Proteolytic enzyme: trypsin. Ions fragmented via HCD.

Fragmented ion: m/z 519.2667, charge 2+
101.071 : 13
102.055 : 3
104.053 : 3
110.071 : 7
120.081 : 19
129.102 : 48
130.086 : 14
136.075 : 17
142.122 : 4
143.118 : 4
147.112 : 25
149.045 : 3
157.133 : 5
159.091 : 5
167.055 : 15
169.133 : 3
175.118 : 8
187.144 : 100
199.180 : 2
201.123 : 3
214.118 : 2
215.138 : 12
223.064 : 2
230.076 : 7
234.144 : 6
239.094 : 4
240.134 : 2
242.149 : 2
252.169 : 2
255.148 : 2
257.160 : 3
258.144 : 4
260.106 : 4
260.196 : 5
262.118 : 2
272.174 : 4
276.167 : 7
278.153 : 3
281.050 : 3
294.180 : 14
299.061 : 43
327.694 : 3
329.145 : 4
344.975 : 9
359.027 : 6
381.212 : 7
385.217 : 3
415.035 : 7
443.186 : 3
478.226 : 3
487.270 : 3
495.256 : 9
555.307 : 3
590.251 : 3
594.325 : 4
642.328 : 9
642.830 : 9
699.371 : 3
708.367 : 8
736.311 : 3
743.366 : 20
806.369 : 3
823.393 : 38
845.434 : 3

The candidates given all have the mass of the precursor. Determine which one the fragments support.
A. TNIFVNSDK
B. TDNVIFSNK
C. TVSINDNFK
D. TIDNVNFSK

D fits best.

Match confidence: secure
Fragment ions:
147.112 y1
234.144 y2
381.212 y3
495.256 y4
594.325 y5
708.367 y6
823.393 y7
215.138 b2
129.102 y1-H2O
130.086 y1-NH3
478.226 y4-NH3
806.369 y7-NH3
187.144 a2
214.118 internal NV
230.076 internal DN
262.118 internal NF
329.145 internal DNV
443.186 internal DNVN
120.081 imm. F